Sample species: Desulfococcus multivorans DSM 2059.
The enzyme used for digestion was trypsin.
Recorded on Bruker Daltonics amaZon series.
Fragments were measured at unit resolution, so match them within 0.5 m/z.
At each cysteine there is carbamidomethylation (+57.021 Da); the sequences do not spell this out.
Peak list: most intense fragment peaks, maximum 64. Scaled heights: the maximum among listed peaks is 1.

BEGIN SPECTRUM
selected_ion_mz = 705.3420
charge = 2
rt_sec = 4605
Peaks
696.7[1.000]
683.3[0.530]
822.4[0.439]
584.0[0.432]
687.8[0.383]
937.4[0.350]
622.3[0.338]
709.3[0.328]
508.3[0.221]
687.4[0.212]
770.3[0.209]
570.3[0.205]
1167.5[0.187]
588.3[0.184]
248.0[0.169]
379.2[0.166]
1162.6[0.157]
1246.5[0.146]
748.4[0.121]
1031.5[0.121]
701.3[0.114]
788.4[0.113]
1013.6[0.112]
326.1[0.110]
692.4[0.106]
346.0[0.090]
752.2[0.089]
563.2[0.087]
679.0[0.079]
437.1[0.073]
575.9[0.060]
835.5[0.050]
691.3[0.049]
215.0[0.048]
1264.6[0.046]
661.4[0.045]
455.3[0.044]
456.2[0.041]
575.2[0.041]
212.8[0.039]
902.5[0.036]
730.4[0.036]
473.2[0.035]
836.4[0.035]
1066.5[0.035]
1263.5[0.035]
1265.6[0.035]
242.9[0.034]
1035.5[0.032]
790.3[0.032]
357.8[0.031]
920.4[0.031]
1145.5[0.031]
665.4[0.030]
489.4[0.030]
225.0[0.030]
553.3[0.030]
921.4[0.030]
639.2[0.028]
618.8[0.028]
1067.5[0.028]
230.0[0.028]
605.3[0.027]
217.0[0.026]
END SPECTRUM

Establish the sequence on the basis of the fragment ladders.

The 2+ precursor at m/z 705.3420 corresponds to a neutral mass of 1408.669 Da.

y ladder, starting at 19.018 for water plus a proton, read from the C-terminus:
y2 248.0: +229.0 = a gap that fits D + N, or K/Q + T (order open)
y3 379.2: +131.2 = M
y4 508.3: +129.1 = E
y5 622.3: +114.0 = N
y6 709.3: +87.0 = S
y7 822.4: +113.1 = L/I
y8 937.4: +115.0 = D
y9 1066.5: +129.1 = E
y10 1167.5: +101.0 = T
Last y -> MH+ (whole peptide): 242.2 = a gap that fits E + L/I, or K/Q + N (order open)

b series (read from the N-terminus; start 1.007, a proton):
b? 473.2: +472.2 = an unassigned stretch
b? 588.3: +115.1 = D
b? 701.3: +113.0 = L/I
b? 788.4: +87.1 = S
b? 902.5: +114.1 = N
b? 1031.5: +129.0 = E
b? 1162.6: +131.1 = M
b? 1263.5: +100.9 = T
Interval from the last b ion to the full peptide (MH+ less H2O): 128.2 = K/Q

So far the sequence reads <242.2>TEDLSNEMT(K/Q), with masses in place of the unread parts. Leu and Ile weigh the same, so both are written L.

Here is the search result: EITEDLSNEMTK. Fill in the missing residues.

EI accounts for the 242.2 gap (calc. 242.127).
Whole peptide: calculated 1408.639 Da, measured 1408.669.

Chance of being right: 0.99
Identified fragments:
248.0  y(2)
379.2  y(3)
508.3  y(4)
622.3  y(5)
709.3  y(6)
822.4  y(7)
937.4  y(8)
1066.5  y(9)
1167.5  y(10)
473.2  b(4)
588.3  b(5)
701.3  b(6)
788.4  b(7)
902.5  b(8)
1031.5  b(9)
1162.6  b(10)
1263.5  b(11)
605.3  y(5)-NH3
691.3  y(6)-H2O
692.4  y(6)-NH3
920.4  y(8)-NH3
326.1  b(3)-H2O
455.3  b(4)-H2O
570.3  b(5)-H2O
683.3  b(6)-H2O
770.3  b(7)-H2O
1013.6  b(9)-H2O
1145.5  b(10)-NH3
1246.5  b(11)-NH3
696.7  parent-H2O++
1067.5  y(9) 13C